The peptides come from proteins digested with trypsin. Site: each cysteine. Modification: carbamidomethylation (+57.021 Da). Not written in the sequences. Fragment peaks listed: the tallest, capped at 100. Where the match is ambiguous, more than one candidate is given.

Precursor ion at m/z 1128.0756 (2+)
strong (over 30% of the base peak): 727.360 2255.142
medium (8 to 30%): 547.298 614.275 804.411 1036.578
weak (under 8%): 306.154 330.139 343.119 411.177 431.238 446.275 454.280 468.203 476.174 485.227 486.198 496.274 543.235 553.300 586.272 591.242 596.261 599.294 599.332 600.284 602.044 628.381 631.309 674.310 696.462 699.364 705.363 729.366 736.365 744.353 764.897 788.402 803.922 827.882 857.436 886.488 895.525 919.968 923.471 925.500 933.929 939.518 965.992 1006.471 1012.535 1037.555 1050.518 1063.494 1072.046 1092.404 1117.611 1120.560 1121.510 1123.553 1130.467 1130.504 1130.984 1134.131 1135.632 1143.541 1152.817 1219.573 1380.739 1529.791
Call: IADQGEIPVIVGGSDAWQLMR (very strong)
Elemental formula: C99H159N27O31S; Error: -2.2 ppm; Intensity explained: 62%; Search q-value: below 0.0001; Order taken from the database: I1-G5, P8-V9, S14-D15, A16-W17, Q18-L19, M20-R21
Fragment matches: {"precursor": 2255.142, "b7": 727.360, "y6": 804.411, "y4": 547.298, "b6": 614.275, "b10": 1036.578, "y2": 306.154, "b6-H2O": 596.261, "y14(2+)": 764.897, "a7": 699.364, "b11": 1135.632, "b9": 923.471, "y9": 1063.494, "b5-NH3": 468.203, "b11-H2O": 1117.611, "b5": 485.227, "y8": 1006.471, "y11": 1219.573}